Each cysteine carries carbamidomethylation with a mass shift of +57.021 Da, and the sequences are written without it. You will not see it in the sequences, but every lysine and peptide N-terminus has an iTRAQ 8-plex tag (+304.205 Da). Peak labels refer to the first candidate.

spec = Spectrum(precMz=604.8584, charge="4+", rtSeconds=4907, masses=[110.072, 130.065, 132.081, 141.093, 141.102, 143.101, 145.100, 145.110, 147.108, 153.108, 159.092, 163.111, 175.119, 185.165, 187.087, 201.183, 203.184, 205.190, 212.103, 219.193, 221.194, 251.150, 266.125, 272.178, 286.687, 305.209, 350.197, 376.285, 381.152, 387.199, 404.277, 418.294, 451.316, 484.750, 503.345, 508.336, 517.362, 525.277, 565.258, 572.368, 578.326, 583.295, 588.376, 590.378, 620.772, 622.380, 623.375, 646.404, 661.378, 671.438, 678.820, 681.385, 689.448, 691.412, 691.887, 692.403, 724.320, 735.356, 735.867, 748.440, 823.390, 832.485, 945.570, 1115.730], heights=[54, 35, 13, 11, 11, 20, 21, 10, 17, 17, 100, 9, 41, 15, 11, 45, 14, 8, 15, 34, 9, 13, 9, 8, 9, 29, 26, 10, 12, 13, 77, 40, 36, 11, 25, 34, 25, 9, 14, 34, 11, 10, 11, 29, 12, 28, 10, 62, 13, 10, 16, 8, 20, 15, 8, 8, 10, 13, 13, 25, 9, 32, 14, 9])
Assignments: y1+ +K = 451.316 | y2+ +G = 508.336 | y3+ +N = 622.380 | b1+ +V = 404.277 | b2+ +V = 503.345 | b3+ +S = 590.378 | b4+ +V = 689.448 | b8+ = 1115.730 | b11++ +HQD = 748.440 | b3-H2O+ = 572.368 | b4-H2O+ = 671.438 | a1+ = 376.285 | internal HQD = 381.152 | immonium H = 110.072 | immonium W = 159.092 | tag ion = 305.209
Sequence: VVSVLTVLHQDWLNGK
Assignment confidence: 99%
Could also be: none
PTMs: only the fixed ones
Formula: C97[13C]14H182N28[15N]2O29
Mass error: -2.3 ppm
Explained intensity: 40%
Backbone bonds with an ion: 9 of 15
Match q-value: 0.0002
Measured neutral mass: 2415.404 Da
Order not fixed by the main ion series: L5-L8, H9-D11, W12-L13

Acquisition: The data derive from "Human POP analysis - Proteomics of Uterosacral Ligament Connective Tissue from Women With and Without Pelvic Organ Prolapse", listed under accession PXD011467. This one is from Homo sapiens. Recorded for this sample: material: uterosacral ligament connective tissue. Proteins were subjected to digestion with trypsin. The spectra were recorded on Q Exactive.